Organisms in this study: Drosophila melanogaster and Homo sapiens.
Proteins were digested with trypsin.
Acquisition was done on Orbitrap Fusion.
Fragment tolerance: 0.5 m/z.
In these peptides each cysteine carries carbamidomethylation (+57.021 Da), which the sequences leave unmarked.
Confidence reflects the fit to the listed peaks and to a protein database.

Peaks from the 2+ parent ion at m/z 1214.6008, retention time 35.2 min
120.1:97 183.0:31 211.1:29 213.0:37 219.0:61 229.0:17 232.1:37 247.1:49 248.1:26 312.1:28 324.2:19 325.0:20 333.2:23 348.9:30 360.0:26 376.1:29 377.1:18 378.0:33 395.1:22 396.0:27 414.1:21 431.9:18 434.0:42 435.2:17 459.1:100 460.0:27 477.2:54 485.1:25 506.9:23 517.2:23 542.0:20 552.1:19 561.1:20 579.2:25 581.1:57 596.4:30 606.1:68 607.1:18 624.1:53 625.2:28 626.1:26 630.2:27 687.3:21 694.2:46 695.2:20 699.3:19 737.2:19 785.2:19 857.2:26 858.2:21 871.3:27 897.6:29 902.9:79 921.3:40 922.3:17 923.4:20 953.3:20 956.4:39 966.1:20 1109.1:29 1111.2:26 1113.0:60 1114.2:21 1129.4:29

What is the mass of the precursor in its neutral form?
By the relation M = (m/z − 1.00728) × 2, M is 2427.187 Da.

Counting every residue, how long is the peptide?
Peptide length = 21 residues.

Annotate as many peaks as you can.
459.1 (b4-H2O); 902.9 (y16²⁺); 606.1 (b5-H2O); 219.0 (a2); 581.1 (y5); 477.2 (b4); 624.1 (b5); 247.1 (b2); 694.2 (y6); 434.0 (y4); 921.3 (y8); 232.1 (y2); 376.1 (b3); 625.2 (b5+i); 460.0 (b4-H2O+i); 333.2 (y3); 695.2 (y6+i); 607.1 (b5-H2O+i); 922.3 (y8+i); 435.2 (y4+i); 229.0 (b2-H2O)

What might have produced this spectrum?
FVETFPILADDCVNILM[+15.9949]TTGR
Probability: 99%

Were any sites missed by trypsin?
It has none.

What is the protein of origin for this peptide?
Integrator complex subunit 2 (IntS2, Q9VX31, Drosophila melanogaster), residues 1031 to 1051.

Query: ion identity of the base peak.
m/z 459.1 is identified as b4-H2O, representing the first 4 residues (FVET), charge 1+ after loss of water.